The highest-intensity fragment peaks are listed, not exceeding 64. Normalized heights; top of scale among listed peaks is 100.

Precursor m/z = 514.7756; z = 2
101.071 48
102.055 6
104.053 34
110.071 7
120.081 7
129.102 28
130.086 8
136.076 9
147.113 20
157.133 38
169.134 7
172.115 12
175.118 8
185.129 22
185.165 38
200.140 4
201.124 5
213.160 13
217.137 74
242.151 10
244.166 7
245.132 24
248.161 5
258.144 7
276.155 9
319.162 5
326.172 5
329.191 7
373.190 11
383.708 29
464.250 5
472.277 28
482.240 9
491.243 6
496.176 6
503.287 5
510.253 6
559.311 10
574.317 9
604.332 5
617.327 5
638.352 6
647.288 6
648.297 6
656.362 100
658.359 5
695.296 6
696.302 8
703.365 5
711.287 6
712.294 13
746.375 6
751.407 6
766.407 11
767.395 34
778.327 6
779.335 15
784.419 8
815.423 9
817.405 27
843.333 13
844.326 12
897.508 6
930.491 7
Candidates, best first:
#1 MLQPSPVEK (confidence 99%)
Modified residues: none; Elemental formula: C45H77N11O14S; Error: -0.6 ppm; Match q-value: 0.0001; Neutral mass: 1027.537 Da; Order not fixed by the main ion series: P6-V7
Labelled peaks:
147.113,y1
276.155,y2
472.277,y4
559.311,y5
656.362,y6
784.419,y7
897.508,y8
245.132,b2
373.190,b3
129.102,y1-H2O
130.086,y1-NH3
258.144,y2-H2O
638.352,y6-H2O
766.407,y7-H2O
767.395,y7-NH3
383.708,y7-H2O^2
217.137,a2
242.151,internal-LQ
326.172,internal-PVE
510.253,internal-PSPVE
101.071,imm Q
102.055,imm E
104.053,imm M

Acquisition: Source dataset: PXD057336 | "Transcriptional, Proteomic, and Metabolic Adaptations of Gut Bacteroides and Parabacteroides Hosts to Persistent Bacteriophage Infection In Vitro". Proteins were proteolysed with trypsin. Acquisition: HCD on Orbitrap Exploris 480.